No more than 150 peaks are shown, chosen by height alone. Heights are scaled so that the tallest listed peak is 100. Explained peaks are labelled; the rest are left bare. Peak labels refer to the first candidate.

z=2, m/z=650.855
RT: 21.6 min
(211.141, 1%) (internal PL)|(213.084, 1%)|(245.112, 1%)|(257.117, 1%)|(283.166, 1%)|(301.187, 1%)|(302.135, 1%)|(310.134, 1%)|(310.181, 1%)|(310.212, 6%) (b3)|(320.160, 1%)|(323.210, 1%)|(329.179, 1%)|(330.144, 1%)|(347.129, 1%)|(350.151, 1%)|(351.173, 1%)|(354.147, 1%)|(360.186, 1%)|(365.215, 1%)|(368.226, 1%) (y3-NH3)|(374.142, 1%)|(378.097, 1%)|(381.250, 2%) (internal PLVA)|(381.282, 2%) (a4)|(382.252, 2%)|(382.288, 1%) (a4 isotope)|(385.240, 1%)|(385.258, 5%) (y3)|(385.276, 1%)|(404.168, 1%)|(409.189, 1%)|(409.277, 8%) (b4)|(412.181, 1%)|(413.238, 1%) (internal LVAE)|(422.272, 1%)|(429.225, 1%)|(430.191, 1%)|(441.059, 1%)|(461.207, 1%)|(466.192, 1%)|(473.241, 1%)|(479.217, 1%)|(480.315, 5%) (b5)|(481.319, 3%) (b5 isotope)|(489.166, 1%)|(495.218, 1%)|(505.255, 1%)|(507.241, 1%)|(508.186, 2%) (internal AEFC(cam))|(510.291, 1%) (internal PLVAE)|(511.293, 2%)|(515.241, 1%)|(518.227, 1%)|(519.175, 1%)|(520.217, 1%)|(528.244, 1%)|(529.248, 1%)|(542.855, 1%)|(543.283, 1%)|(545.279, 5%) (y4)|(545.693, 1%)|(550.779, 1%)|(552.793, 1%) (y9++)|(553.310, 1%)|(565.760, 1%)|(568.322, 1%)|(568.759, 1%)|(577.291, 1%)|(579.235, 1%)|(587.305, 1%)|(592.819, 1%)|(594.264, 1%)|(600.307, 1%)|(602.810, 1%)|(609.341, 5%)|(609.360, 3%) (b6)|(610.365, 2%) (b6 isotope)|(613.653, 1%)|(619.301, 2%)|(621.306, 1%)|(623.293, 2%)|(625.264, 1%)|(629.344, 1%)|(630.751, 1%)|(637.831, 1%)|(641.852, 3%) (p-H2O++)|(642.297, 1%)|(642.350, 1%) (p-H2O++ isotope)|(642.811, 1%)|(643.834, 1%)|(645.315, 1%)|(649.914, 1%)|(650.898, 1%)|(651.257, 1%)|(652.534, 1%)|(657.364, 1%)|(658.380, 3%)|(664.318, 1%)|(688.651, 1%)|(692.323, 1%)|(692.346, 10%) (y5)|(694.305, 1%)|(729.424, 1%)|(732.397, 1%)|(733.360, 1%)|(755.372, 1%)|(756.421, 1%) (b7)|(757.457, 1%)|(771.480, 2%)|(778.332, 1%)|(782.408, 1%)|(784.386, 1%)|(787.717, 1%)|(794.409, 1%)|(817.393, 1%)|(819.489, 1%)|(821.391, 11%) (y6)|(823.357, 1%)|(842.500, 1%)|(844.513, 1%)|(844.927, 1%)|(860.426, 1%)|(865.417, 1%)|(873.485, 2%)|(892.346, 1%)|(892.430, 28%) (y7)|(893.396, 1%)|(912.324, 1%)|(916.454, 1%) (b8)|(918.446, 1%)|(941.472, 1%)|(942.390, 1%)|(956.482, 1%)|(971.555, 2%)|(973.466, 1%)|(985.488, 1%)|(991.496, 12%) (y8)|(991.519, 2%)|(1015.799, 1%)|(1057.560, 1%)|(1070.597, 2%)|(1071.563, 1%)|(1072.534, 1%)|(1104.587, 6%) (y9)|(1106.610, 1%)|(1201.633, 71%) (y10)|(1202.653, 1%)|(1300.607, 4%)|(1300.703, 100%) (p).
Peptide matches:
- VPLVAEFC(cam)PLR 99%
Mods: carbamidomethylation on C8; Molecular formula: C60H97N15O15S; Calculated monoisotopic mass: 1299.7009 Da; Protein: ABC transporter related (Amuc_0361, B2UMZ4); Neutral mass: 1299.695 Da; Order not fixed by the main ion series: P9-R11

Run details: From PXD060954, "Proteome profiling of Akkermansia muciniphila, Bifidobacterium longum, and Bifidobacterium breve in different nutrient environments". In terms of species, the sample is from Akkermansia muciniphila ATCC BAA-835. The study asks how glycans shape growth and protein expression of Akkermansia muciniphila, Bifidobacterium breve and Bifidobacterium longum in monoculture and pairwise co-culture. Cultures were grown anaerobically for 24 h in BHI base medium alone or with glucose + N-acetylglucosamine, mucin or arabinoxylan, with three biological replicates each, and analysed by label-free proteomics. The sample: strain: ATCC BAA-835; treatment: monoculture; medium: BHI base medium; material: cell pellet; time: 24 h. Protein cleavage by trypsin. The mass spectrometer was timsTOF Pro.